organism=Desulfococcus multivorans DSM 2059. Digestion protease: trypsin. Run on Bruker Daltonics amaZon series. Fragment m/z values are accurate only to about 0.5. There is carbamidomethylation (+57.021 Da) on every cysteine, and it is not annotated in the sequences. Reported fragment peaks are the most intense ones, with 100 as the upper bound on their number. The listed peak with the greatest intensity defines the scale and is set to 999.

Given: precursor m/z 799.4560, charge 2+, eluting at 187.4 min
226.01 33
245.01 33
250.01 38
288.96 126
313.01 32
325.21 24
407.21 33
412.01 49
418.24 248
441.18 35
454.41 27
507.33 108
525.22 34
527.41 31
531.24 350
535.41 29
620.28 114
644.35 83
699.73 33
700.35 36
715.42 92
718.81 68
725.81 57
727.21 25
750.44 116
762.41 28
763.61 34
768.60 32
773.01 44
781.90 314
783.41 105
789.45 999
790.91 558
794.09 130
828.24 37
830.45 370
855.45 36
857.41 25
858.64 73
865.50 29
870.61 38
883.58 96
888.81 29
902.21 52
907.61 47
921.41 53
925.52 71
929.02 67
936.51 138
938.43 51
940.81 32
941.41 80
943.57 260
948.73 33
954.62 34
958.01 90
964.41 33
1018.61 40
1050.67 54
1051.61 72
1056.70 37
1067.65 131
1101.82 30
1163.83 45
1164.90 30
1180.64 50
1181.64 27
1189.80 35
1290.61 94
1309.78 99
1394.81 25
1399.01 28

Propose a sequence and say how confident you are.
QALQTLIDAIIENR
Posterior probability: 0.99

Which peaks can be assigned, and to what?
{"y3": 418.24, "b4": 441.18, "b5-NH3": 525.22, "y4": 531.24, "y5": 644.35, "y6": 715.42, "b7-H2O": 750.44, "b7": 768.60, "precursor-H2O²⁺": 790.91, "y7": 830.45, "b8-H2O": 865.50, "b8": 883.58, "y8-H2O": 925.52, "b9-H2O": 936.51, "y8": 943.57, "b9": 954.62, "b10-NH3": 1050.67, "y9": 1056.70, "b10": 1067.65, "b11": 1180.64, "b11 M+1": 1181.64, "b12": 1309.78}

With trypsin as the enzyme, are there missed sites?
None.

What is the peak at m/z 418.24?
The signal at m/z 418.24 is annotated y3: the last 3 residues (ENR), charge 1+.

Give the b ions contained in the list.
b4, b7, b8, b9, b10, b11 and b12.